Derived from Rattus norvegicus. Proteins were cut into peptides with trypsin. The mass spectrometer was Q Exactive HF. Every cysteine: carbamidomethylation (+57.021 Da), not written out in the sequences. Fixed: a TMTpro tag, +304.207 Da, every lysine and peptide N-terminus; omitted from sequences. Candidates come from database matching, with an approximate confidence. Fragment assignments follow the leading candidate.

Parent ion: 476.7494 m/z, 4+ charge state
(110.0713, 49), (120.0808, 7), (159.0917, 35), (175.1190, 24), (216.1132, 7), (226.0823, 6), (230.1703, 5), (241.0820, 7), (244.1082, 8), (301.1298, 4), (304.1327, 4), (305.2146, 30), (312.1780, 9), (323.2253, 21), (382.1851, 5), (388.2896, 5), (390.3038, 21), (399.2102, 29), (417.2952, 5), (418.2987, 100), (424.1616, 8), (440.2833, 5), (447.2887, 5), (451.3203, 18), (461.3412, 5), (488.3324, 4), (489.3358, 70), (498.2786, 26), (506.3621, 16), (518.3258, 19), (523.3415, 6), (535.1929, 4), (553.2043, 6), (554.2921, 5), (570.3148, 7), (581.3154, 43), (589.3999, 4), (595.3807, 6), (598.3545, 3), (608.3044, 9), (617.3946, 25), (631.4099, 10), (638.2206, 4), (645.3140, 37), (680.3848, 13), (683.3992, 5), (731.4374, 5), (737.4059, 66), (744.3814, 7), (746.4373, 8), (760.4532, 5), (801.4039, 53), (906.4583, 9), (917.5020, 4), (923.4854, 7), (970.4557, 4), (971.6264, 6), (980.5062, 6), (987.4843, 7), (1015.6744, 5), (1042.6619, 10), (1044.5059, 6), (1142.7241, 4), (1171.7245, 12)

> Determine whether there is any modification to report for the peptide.
Yes: oxidation on M10.

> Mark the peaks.
y1 175.1190
y2 312.1780
y3 399.2102
y4 498.2786
y5 645.3140
y6 744.3814
y7 801.4039
y8 987.4843
y9 1044.5059
b1 418.2987
b2 489.3358
b3 617.3946
b4 746.4373
b6 917.5020
y3-NH3 382.1851
y5-CH4SO 581.3154
y6-CH4SO 680.3848
y7-CH4SO 737.4059
y8-CH4SO 923.4854
y8-NH3 970.4557
y9-CH4SO 980.5062
a1 390.3038
a2 461.3412
a3 589.3999
int(GW-CO) 216.1132
int(GW) 244.1082
int(GWG) 301.1298
int(GVM[Oxidation]) 304.1327
imm H 110.0713
imm W 159.0917
whole tag 305.2146

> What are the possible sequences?
LAQENGWGVM[Oxidation]VSHR, 99%